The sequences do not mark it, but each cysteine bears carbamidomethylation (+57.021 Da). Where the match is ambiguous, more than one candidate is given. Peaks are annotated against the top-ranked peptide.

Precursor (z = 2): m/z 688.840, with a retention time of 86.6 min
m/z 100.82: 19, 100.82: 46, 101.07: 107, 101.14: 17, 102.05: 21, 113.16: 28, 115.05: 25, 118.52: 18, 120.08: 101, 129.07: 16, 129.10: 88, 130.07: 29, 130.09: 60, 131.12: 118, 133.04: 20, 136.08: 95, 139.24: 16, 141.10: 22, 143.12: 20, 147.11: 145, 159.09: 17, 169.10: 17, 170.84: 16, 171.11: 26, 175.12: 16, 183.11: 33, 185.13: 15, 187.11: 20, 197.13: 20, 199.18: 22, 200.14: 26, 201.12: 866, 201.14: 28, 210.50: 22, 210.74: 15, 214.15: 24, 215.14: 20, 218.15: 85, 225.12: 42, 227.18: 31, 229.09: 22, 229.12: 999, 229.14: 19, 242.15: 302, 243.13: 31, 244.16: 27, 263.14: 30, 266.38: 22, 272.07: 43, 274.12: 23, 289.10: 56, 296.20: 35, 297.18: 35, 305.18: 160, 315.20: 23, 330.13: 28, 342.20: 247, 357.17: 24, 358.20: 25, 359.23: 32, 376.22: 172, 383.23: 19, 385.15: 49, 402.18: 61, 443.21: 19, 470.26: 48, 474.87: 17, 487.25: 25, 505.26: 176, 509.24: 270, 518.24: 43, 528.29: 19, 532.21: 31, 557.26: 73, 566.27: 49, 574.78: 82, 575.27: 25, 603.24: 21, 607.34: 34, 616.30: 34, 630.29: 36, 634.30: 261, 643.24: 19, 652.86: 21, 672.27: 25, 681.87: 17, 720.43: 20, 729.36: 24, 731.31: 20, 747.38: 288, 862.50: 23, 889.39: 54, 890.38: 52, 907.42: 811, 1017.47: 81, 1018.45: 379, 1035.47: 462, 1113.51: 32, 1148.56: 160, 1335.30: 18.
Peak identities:
147.11 → y(1)+
218.15 → y(2)+
305.18 → y(3)+
376.22 → y(4)+
505.26 → y(5)+
634.30 → y(6)+
747.38 → y(7)+
907.42 → y(8)+
1035.47 → y(9)+
518.24 → y(9)++
1148.56 → y(10)+
574.78 → y(10)++
229.12 → b(2)+
342.20 → b(3)+
470.26 → b(4)+
630.29 → b(5)+
129.10 → y(1)-H2O+
130.09 → y(1)-NH3+
200.14 → y(2)-H2O+
358.20 → y(4)-H2O+
487.25 → y(5)-H2O+
616.30 → y(6)-H2O+
1017.47 → y(9)-H2O+
1018.45 → y(9)-NH3+
509.24 → y(9)-H2O++
566.27 → y(10)-NH3++
201.12 → a(2)+
199.18 → int. LL-CO
214.15 → int. LQ-CO
215.14 → int. LE-CO
225.12 → int. LE-H2O
227.18 → int. LL
242.15 → int. LQ
243.13 → int. LE
274.12 → int. CL
289.10 → int. QC
330.13 → int. EEA
402.18 → int. LQC
443.21 → int. LEEA
532.21 → int. CLEE
101.07 → immonium Q
102.05 → immonium E
133.04 → immonium C(cam)
Best candidate: DLLQCLEEASAK (99%)
Modifications: only the fixed ones
Elemental formula: C57H97N15O22S
Monoisotopic mass: 1375.6653 Da
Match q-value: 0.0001

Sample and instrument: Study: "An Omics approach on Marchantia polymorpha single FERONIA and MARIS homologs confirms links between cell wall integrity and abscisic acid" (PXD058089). Taxonomy: Marchantia polymorpha. Sample details: run type: fraction series; material: thallus with rhizoids; pooled conditions: Tak-1, Tak-2, Mpfer-1, Mpmri-1; extract: strong cation exchange fractionation; fraction: SCX fraction 5. Proteins were cut into peptides with trypsin. Data were collected with HCD fragmentation on Q Exactive Plus.